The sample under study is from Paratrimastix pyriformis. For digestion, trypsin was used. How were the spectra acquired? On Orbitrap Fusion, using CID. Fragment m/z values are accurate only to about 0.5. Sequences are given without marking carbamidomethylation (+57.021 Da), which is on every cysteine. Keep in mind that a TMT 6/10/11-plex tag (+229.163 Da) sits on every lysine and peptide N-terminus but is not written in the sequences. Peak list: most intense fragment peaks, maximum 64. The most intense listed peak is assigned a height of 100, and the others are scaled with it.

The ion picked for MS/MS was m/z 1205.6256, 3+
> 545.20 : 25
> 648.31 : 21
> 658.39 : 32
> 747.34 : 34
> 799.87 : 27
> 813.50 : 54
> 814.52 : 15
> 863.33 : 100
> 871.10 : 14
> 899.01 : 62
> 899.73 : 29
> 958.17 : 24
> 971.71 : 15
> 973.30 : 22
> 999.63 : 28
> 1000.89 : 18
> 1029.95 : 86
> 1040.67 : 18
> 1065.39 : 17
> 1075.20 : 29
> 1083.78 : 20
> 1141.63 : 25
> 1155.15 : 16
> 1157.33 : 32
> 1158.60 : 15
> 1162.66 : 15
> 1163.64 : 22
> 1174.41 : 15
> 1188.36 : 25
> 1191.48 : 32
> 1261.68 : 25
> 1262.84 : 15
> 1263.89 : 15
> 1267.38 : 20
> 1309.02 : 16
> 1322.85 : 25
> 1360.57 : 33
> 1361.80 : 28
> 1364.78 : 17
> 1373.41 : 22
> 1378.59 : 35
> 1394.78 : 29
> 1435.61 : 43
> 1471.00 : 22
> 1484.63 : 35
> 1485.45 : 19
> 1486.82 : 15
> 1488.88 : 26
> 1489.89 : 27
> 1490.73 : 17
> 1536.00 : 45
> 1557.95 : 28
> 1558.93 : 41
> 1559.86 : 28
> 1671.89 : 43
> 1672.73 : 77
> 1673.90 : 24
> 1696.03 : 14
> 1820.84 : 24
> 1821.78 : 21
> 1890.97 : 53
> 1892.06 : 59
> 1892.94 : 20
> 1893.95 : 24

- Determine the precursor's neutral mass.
  3613.855 Da. Working: subtract the proton mass 1.00728 from the m/z, then multiply by 3.

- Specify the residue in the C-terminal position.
  It is arginine (R).

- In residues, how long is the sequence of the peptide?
  Peptide length = 30 residues.

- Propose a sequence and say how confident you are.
  TITLPDEYVVQHVAFDYSGNYLLVTGTDVR - 0.99

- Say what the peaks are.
  545.20 b3, 648.31 y6, 658.39 b4, 747.34 y7, 813.50 b12++, 863.33 b13++, 999.63 b7, 1029.95 b16++, 1162.66 b8, 1261.68 b9, 1262.84 b9 isotope, 1309.02 y23++, 1360.57 b10, 1373.41 y24++, 1378.59 b22++, 1394.78 y13, 1484.63 b24++, 1488.88 b11, 1489.89 b11 isotope, 1536.00 y27++, 1557.95 y14, 1672.73 y15, 1673.90 y15 isotope, 1890.97 y17, 1892.06 y17 isotope

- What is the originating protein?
  Pre-mRNA-processing factor 19 (PAPYR_1961, A0ABQ8UQH0), residues 389 to 418.

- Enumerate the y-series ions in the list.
  y6, y7, y13, y14, y15, y17, y23, y24 and y27.

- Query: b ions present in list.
  b3, b4, b7, b8, b9, b10, b11, b12, b13, b16, b22 and b24.

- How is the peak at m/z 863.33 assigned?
  m/z 863.33 = b13++; the first 13 residues (TITLPDEYVVQHV), charge 2+.